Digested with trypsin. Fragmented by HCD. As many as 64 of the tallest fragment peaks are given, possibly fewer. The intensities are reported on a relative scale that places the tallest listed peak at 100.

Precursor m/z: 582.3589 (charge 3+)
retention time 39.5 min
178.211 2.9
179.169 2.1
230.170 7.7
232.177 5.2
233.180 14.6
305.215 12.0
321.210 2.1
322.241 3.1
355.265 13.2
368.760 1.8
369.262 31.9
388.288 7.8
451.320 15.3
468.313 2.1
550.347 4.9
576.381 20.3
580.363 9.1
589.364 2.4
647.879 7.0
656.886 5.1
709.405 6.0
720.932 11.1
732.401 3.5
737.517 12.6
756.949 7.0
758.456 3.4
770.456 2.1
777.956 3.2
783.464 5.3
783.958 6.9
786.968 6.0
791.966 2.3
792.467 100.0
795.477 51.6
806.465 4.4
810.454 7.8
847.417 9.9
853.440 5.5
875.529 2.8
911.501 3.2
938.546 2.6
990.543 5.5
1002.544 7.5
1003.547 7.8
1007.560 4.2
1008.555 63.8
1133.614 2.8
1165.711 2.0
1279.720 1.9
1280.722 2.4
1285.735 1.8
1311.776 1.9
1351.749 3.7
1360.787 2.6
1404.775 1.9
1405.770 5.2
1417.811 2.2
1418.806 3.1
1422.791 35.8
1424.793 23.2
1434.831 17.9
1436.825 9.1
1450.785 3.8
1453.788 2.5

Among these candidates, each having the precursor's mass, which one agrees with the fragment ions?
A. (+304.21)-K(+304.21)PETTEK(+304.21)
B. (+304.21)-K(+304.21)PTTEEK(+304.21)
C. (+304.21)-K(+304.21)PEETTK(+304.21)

B, (+304.21)-K(+304.21)PTTEEK(+304.21). Count of matched b and y ions: 8 for A, 11 for B and 6 for C.

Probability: 0.99
Peak identities: y1 (451.320) | y2 (580.363) | y3 (709.405) | y4 (810.454) | y5 (911.501) | y6 (1008.555) | b1 (737.517) | b1(2+) (369.262) | b3(2+) (468.313) | b5 (1165.711) | b6(2+) (647.879) | y6-H2O (990.543) | intact tag (305.215)